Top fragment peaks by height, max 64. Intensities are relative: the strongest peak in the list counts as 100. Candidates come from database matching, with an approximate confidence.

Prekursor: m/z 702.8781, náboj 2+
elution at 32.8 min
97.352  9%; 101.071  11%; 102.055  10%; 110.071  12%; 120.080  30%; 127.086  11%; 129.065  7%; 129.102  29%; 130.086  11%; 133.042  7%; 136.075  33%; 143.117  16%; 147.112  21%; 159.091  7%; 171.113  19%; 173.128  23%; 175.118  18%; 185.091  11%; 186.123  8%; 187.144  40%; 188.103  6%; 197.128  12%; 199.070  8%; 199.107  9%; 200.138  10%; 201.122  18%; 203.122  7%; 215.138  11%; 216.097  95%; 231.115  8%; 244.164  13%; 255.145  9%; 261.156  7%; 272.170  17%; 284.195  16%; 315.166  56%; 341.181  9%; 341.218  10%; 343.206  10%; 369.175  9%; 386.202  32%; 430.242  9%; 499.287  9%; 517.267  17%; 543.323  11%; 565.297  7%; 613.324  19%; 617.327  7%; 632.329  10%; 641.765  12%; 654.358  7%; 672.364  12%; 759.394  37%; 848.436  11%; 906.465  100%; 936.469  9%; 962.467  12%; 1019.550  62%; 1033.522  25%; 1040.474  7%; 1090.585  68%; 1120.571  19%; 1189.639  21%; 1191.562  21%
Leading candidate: TNVAIFSELSAPR
Estimated confidence: 0.99
Also possible: none close
Molecular formula: C62H101N17O20; Theoretical neutral mass: 1403.7409 Da; Error: +0.5 ppm; Intensity explained: 60%; Cleavages seen: 11 of 12; Protein: G protein-coupled receptor class C group 5 member A (GPRC5A, A0A8C0RLU4); Protein's organism: Canis lupus; Order not shown by the fragments: T1-N2
Explained peaks: y1 (175.12), y2 (272.17), y3 (343.21), y4 (430.24), y5 (543.32), y6 (672.36), y7 (759.39), y8 (906.47), y9 (1019.55), y10 (1090.59), y11 (1189.64), b2 (216.10), b3 (315.17), b4 (386.20), b5 (499.29), y2-NH3 (255.15), y6-H2O (654.36), b2-NH3 (199.07), b4-NH3 (369.18), a2 (188.10), int. VA-CO (143.12), int. VA (171.11), int. LS-CO (173.13), int. LS (201.12), int. IF (261.16), int. VAI (284.20), imm(E) (102.06), imm(F) (120.08)

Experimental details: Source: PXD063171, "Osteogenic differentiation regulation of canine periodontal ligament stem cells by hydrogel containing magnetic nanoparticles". organism=Canis lupus lupus. The study tests whether an injectable silk fibroin hydrogel containing magnetic nanohydroxyapatite and/or osteogenic growth peptide promotes osteogenic differentiation of canine periodontal ligament stem cells. Proteomics of cells cultured with the different hydrogel formulations was used to identify the signalling pathways involved. Experimental condition: material: periodontal ligament stem cells. Proteins were subjected to digestion with trypsin. The instrument used was Q Exactive.